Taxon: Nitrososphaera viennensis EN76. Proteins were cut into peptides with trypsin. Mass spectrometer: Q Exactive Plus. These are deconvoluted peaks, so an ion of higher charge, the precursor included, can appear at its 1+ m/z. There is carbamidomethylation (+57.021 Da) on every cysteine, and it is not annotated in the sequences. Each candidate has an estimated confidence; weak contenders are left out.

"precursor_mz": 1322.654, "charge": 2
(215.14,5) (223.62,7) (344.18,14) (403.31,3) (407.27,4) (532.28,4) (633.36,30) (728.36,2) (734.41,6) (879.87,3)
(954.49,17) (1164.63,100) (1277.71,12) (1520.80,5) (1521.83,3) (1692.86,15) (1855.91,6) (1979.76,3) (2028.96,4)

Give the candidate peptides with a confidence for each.
TLELCATYGDGWIPIGYTPELFK
ID confidence: very high
Alternatives: none in contention

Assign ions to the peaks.
1164.63 y10 | 633.36 y5 | 954.49 y8 | 1692.86 y15 | 344.18 b3 | 1277.71 y11 | 1855.91 y16 | 734.41 y6 | 215.14 b2 | 407.27 y3

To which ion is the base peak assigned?
mz=1164.63; ion=y10; description=the last 10 residues (PIGYTPELFK), charge 1+

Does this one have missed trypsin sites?
Missed cleavages: none.